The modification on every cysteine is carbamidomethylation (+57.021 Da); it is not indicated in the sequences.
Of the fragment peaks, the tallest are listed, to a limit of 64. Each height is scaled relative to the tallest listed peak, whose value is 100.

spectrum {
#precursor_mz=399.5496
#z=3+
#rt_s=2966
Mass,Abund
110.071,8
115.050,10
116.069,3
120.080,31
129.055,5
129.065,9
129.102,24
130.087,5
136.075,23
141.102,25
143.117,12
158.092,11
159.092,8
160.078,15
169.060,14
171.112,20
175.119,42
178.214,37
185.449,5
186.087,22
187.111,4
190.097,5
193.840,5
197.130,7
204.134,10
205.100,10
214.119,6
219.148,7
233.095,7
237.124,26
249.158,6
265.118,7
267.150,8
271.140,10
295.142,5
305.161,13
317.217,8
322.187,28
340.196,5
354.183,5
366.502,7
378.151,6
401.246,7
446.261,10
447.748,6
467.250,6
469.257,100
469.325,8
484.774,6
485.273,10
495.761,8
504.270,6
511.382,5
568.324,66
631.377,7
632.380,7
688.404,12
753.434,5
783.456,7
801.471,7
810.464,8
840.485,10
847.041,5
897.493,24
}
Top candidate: MTYIK(gg)ELGK [90%]
Modifications: a diglycine remnant of ubiquitin on K5; Elemental formula: C53H89N13O16S; Monoisotopic mass: 1195.6271 Da; Mass error: -0.1 ppm; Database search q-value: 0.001; Taxon: Homo sapiens
Matched peaks:
322.19  y(7)(3+)
129.10  y(1)-H2O
136.08  imm(Y)
688.40  y(5)
205.10  a(2)
446.26  y(4)
204.13  y(2)
317.22  y(3)
801.47  y(6)
401.25  y(6)(2+)
233.10  b(2)
378.15  b(3)-H2O
130.09  y(1)-NH3
187.11  y(2)-NH3

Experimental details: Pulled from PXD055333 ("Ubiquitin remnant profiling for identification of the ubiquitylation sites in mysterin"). Origin (species): Homo sapiens. Experimental condition: strain: HEK293T; material: cells; genotype: mysterin RING finger mutant (H4014N) overexpression; extract: K-ε-GG ubiquitin remnant peptide enrichment. The protease here was trypsin. Which instrument and fragmentation? Orbitrap Fusion Lumos and HCD.